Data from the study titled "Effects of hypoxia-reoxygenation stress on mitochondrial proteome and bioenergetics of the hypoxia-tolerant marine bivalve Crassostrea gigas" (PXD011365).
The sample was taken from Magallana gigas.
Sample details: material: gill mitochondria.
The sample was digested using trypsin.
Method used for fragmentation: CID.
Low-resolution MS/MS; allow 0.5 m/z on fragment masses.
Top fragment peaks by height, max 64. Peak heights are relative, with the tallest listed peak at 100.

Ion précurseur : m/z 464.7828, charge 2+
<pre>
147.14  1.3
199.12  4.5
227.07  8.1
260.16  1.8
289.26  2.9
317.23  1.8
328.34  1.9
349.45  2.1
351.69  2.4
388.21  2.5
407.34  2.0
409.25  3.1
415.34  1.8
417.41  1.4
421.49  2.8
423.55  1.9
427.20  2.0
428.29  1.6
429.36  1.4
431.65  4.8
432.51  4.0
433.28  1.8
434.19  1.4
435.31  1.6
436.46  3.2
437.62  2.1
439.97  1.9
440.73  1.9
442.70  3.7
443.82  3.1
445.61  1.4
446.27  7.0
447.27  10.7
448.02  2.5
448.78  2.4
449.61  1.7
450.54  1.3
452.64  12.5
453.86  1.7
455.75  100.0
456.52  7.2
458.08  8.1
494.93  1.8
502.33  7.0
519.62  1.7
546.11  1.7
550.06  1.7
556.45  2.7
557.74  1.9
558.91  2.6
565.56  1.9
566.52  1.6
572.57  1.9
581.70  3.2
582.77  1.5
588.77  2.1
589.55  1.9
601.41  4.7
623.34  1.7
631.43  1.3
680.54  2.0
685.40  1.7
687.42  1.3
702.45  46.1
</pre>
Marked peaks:
ion	m/z
y_2 +NR	289.26
y_3 +V	388.21
y_4 +N	502.33
y_5 +V	601.41
y_6 +T	702.45
b_2 +IL	227.07
b_4-H2O	409.25
precursor-H2O(2+)	455.75
Call: ILTVNVNR
Confidence: 95%
Other possibilities: none found
Modifications: none
Chemical formula: C40H73N13O12
Monoisotopic mass: 927.5502 Da
Explained intensity: 53%
Bonds covered: 5 of 7
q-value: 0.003
Protein's organism: Magallana gigas
Observed mass: 927.551 Da